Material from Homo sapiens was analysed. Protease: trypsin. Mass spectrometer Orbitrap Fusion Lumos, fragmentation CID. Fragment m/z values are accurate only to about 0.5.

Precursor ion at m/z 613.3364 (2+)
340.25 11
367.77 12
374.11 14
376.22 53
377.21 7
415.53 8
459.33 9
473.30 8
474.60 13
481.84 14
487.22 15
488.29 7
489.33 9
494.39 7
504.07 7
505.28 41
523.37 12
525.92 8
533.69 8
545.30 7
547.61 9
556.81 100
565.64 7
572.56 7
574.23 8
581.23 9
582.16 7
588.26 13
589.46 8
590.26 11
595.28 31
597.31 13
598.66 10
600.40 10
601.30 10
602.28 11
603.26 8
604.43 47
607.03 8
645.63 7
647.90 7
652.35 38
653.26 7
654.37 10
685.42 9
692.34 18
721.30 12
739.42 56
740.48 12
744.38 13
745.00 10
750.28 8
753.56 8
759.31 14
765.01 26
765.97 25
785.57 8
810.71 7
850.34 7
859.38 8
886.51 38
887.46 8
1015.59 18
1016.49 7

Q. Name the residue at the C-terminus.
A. The residue is lysine (K).

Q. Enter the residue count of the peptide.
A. Number of residues: 8.

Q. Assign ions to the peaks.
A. y7++ at 556.81, y4 at 739.42, y1 at 376.22, parent-H2O++ at 604.43, y2 at 505.28, y3 at 652.35, y5 at 886.51, y6 at 1015.59, b4 at 487.22, y4 isotope at 740.48, b6 at 721.30, b3 at 340.25, y5 isotope at 887.46, b5 at 574.23, b7 at 850.34, y3 isotope at 653.26, y6 isotope at 1016.49, y1 isotope at 377.21

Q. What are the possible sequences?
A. {"LPEFSFEK[TMT6plex]": "high"}

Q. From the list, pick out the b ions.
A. b3, b4, b5, b6 and b7.

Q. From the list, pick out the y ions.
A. y1, y2, y3, y4, y5, y6 and y7.

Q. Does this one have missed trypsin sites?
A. No site was missed.